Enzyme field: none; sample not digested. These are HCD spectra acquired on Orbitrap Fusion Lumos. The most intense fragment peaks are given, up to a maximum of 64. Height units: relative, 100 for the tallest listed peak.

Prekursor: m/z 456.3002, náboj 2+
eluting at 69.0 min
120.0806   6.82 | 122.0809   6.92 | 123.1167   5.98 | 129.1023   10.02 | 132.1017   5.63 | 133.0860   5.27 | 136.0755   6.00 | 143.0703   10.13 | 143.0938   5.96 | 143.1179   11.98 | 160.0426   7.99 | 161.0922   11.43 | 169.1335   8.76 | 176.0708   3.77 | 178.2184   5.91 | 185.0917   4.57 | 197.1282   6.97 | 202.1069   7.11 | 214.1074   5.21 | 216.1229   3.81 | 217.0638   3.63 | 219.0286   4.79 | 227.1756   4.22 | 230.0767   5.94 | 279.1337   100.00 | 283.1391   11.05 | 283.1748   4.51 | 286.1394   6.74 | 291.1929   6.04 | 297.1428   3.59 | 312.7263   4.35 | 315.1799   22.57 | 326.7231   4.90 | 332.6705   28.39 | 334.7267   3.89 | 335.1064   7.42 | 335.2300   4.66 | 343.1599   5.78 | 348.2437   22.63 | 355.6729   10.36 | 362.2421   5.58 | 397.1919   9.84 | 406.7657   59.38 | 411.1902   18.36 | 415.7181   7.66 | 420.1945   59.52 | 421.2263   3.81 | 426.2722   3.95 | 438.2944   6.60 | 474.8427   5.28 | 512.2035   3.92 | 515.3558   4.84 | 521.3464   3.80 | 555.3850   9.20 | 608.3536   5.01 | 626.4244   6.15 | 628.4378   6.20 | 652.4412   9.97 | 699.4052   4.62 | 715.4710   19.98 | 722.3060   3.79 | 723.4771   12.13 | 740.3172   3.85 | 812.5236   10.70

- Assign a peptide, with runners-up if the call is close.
  VPSLKLLAA
Conf.: 99%

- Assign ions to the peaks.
  161.09 is y2 | 169.13 is a2 | 197.13 is b2 | 406.77 is y8(2+) | 515.36 is y5 | 628.44 is y6 | 715.47 is y7 | 812.52 is y8